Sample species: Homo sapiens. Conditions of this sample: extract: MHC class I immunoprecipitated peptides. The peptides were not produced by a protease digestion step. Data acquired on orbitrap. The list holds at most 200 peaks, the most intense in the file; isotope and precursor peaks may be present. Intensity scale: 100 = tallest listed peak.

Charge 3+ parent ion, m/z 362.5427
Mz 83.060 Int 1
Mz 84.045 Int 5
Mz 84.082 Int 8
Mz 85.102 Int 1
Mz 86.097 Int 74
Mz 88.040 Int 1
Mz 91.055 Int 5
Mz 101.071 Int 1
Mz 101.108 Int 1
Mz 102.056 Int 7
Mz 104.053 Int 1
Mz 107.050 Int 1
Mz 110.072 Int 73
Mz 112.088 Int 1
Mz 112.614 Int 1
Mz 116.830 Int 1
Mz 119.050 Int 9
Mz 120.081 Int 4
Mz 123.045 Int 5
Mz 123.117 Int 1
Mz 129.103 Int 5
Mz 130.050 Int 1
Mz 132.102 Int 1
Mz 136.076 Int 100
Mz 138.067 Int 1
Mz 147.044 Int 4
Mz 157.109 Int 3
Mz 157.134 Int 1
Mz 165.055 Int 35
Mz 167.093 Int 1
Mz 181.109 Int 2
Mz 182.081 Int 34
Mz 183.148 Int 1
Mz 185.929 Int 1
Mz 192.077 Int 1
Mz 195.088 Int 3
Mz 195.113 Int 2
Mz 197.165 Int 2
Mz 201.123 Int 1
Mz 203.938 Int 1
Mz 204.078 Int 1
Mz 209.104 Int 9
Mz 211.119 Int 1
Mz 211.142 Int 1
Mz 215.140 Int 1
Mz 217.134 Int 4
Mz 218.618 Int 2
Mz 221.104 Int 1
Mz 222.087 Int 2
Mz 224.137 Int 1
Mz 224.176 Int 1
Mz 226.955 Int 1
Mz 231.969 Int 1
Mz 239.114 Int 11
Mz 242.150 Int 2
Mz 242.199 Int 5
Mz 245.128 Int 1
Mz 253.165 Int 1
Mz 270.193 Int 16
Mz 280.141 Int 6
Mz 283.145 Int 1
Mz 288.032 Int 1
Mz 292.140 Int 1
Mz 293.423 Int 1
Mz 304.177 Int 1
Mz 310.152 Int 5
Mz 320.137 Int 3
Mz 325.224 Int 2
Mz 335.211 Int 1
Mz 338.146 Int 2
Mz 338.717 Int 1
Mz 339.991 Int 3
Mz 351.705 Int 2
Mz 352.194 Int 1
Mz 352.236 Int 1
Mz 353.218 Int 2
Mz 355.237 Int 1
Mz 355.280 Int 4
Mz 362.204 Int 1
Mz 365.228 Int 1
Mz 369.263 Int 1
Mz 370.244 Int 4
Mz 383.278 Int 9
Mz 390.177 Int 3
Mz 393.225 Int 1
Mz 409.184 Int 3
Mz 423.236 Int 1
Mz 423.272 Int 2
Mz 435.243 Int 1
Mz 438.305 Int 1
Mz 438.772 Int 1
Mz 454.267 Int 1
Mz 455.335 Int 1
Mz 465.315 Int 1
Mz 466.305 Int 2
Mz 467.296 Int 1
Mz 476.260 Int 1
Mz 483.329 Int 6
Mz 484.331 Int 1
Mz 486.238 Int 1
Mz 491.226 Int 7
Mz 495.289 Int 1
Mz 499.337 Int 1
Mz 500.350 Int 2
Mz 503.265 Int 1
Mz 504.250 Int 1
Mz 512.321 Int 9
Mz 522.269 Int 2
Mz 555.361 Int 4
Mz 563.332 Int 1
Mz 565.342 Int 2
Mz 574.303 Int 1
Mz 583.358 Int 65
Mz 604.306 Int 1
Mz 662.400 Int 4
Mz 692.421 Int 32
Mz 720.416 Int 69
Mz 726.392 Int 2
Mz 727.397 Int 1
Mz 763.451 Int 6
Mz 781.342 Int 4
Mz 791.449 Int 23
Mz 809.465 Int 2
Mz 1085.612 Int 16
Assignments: [(182.081, "y1 +Y"), (503.265, "y4 +HAL"), (574.303, "y5 +A"), (270.193, "b2 +RL"), (383.278, "b3 +L"), (512.321, "b4 +E"), (583.358, "b5 +A"), (720.416, "b6 +H"), (791.449, "b7 +A"), (253.165, "b2-17"), (495.289, "b4-17"), (565.342, "b5-18"), (351.705, "b6-18(2+)"), (242.199, "a2"), (355.280, "a3"), (555.361, "a5"), (692.421, "a6"), (1085.612, "precursor"), (181.109, "internal AH-28"), (209.104, "internal AH"), (280.141, "internal AHA"), (320.137, "internal EAH-18"), (338.146, "internal EAH"), (393.225, "internal AHAL"), (409.184, "internal EAHA"), (84.045, "imm. E-18"), (86.097, "imm. L/I"), (102.056, "imm. E"), (110.072, "imm. H"), (112.088, "imm. R-17"), (136.076, "imm. Y")]
Candidate: RLLEAHALY (0.99)
Modified residues: none; Explained intensity: 74%; Backbone bonds with an ion: 7 of 8; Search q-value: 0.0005; Order not fixed by the main ion series: R1-L2